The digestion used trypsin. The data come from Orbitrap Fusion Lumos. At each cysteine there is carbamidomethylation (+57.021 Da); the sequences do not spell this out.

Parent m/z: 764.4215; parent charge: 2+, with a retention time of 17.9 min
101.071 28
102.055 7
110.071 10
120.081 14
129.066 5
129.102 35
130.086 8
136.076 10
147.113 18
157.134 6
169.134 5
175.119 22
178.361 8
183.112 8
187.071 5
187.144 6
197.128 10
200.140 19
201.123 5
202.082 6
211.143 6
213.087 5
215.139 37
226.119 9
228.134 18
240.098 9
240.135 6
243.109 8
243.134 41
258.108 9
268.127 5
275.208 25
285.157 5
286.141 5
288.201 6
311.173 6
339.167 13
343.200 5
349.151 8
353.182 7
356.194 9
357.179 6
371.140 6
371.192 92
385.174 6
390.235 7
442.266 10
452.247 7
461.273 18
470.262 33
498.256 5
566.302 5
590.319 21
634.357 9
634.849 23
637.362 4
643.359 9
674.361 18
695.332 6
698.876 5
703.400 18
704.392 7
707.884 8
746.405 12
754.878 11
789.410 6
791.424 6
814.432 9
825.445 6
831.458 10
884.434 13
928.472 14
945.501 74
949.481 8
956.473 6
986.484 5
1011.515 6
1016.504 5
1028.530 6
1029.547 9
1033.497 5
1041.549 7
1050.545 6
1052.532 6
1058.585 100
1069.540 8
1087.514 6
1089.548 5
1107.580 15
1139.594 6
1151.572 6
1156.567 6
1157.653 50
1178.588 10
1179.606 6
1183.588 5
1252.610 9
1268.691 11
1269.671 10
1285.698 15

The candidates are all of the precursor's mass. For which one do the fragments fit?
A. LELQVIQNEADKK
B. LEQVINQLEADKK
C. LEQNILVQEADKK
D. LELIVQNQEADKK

LEQVINQLEADKK, option B.

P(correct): 0.99
What each peak is:
y9: 1058.585
b3: 371.192
y8: 945.501
y10: 1157.653
b2: 243.134
a2: 215.139
y1-H2O: 129.102
b4: 470.262
immonium Q: 101.071
y2: 275.208
y11-NH3^2: 634.849
y5: 590.319
int QV-CO: 200.140
y1: 147.113
y4: 461.273
y6: 703.400
int QV: 228.134
y8-NH3: 928.472
int EQV-H2O: 339.167
y11-NH3: 1268.691
y7: 831.458
a4: 442.266
y11^2: 643.359
int INQ: 356.194
int EQ: 258.108
y7-NH3: 814.432
y11-H2O^2: 634.357
int EQ-H2O: 240.098
y1-NH3: 130.086
y12^2: 707.884
int NQ: 243.109
b4-H2O: 452.247
y3: 390.235
y9-NH3: 1041.549
b3-H2O: 353.182
immonium E: 102.055
int EQV: 357.179
b9-NH3: 1050.545
b7: 825.445
y12-H2O^2: 698.876
a3: 343.200
int AD: 187.071